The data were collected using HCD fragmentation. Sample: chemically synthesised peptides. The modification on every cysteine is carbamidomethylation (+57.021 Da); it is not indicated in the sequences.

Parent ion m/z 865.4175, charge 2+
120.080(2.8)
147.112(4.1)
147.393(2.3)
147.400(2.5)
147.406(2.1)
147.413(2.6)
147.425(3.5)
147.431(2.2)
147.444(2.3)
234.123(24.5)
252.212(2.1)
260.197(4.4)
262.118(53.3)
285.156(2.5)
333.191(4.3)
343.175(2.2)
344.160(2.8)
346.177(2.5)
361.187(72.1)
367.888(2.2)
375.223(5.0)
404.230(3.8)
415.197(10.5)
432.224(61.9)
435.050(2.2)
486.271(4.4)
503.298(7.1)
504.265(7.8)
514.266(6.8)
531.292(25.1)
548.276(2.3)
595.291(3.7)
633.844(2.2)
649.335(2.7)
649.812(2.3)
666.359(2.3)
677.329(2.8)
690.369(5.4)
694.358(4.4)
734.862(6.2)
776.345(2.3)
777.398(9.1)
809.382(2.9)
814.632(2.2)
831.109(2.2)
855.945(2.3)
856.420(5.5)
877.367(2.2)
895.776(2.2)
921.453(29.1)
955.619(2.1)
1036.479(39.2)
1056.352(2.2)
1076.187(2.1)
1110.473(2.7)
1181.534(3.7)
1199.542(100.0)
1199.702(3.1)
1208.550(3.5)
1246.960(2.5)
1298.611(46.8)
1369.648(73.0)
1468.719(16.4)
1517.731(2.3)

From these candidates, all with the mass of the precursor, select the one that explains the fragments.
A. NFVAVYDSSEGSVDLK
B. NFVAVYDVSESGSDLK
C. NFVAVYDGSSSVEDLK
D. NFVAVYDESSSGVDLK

Answer C: NFVAVYDGSSSVEDLK. Matching b and y ions: 17 for A, 17 for B, 20 for C and 17 for D.

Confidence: 0.99
Peak labels:
147.112: y1
260.197: y2
375.223: y3
504.265: y4
690.369: y6
777.398: y7
921.453: y9
1036.479: y10
1199.542: y11
1298.611: y12
649.812: y12(2+)
1369.648: y13
1468.719: y14
734.862: y14(2+)
262.118: b2
361.187: b3
432.224: b4
531.292: b5
694.358: b6
809.382: b7
1181.534: y11-H2O
343.175: b3-H2O
344.160: b3-NH3
415.197: b4-NH3
514.266: b5-NH3
677.329: b6-NH3
1110.473: b11-NH3
1208.550: b12-H2O
234.123: a2
333.191: a3
404.230: a4
503.298: a5
666.359: a6
120.080: imm F